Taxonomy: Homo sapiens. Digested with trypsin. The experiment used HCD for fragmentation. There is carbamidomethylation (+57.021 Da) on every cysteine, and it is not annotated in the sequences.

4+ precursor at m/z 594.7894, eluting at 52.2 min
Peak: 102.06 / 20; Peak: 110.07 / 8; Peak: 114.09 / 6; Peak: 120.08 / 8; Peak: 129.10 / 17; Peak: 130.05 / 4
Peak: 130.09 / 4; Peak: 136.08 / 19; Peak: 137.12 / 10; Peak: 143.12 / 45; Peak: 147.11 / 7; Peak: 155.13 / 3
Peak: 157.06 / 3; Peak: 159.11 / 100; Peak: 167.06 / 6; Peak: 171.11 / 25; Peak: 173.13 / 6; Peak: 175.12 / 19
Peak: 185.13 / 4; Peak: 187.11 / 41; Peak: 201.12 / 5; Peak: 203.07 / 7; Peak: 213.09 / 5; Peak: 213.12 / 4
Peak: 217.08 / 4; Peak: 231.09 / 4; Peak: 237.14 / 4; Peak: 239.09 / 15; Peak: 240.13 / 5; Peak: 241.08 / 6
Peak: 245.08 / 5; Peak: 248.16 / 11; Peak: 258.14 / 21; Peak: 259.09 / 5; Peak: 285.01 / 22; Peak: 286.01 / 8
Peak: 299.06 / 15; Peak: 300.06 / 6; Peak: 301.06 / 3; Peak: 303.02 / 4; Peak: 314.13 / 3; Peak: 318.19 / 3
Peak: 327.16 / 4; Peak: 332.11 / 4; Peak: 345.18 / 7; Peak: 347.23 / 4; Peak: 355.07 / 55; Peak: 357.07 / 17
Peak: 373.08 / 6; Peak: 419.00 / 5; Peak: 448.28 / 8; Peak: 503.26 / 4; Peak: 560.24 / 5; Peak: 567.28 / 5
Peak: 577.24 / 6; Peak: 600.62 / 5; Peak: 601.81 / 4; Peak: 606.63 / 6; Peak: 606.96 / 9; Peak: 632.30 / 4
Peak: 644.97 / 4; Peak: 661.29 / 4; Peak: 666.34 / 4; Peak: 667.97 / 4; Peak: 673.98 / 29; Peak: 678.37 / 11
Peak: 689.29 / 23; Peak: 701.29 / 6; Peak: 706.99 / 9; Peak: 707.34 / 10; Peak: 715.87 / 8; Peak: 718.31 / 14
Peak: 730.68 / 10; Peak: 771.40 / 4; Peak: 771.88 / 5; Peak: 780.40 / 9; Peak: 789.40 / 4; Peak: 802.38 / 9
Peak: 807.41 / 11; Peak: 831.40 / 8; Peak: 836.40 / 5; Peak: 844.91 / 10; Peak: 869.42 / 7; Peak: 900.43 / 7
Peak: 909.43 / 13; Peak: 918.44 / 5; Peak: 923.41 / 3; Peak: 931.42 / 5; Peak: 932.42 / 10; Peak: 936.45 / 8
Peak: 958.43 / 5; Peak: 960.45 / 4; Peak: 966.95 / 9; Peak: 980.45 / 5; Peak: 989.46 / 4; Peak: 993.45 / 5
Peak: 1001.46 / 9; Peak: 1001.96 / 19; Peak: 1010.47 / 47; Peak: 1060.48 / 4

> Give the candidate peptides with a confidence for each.
SVAVSDEEEVEEEAERRKER
Est. probability: 0.99
Close rivals: none in contention

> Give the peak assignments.
Imm-E	102.06
a2+	159.11
y1+	175.12
b2+	187.11
b3-H2O+	240.13
b3+	258.14
int(SDE)	332.11
y9++	601.81
y14+++	606.63
y14+++ 13C	606.96
y15+++	644.97
y10++	666.34
y16+++	673.98
y17+++	706.99
y11++	715.87
y18+++	730.68
y12-NH3++	771.88
y12++	780.40
y13-NH3++	836.40
y13++	844.91
y14-H2O++	900.43
y14++	909.43
y15-NH3++	958.43
y15++	966.95
y16-H2O++	1001.46
y16-NH3++	1001.96
y16++	1010.47

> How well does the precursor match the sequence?
Using the theoretical m/z of 594.7873, one obtains an error of +3.5 ppm.

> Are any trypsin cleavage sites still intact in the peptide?
3, on the C-terminal side of R16, R17 and K18.